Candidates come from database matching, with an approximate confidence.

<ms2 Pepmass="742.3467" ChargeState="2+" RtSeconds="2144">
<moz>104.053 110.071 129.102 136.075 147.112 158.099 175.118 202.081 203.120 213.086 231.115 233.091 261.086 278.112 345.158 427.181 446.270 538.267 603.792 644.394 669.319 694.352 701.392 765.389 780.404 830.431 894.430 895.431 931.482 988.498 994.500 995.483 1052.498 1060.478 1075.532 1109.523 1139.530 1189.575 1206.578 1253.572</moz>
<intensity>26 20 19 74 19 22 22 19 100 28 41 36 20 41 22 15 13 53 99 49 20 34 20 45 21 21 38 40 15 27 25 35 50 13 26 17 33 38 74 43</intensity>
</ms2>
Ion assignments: imm. M 104.053, y1 175.118, a2 203.120, b2 231.115, b3 345.158, y4 446.270, y6 694.352, y7-CH4SO 701.392, y7 765.389, y8-CH4SO 830.431, y8 894.430, y8 iso1 895.431, y9-CH4SO 931.482, y10-CH4SO 988.498, y9 995.483, y10 1052.498, y11-CH4SO 1075.532, y11 1139.530, y12-CH4SO 1189.575, y12 1253.572
Suggested sequence: MVNSGTEATM(+15.99)SAIR
Confidence: 99%
PTMs: oxidation on M10; Calculated monoisotopic mass: 1482.6807 Da; Error: -1.2 ppm; Bonds covered: 9 of 13; Protein: Glutamate-1-semialdehyde 2,1-aminomutase (hemL, Q9KU97); Location: 111-124; Observed mass: 1482.679 Da

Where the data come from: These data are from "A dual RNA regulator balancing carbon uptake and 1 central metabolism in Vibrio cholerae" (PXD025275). The biological material was derived from Vibrio cholerae O1 biovar El Tor str. N16961. Co-immunoprecipitation proteomics to identify proteins binding the small protein VcdP in Vibrio cholerae. Wild-type cells carrying an empty vector control or a SPA-tagged VcdP over-expression plasmid were pulled down with anti-FLAG antibody, in three replicates each. Experimental condition: material: cell lysate immunoprecipitate; genotype: wild type with SPA-tagged vcdP over-expression plasmid; treatment: anti-FLAG pull-down; medium: LB; time: mid-log phase. The peptides result from digestion with trypsin. MS instrument: Q Exactive Plus | fragmentation: HCD.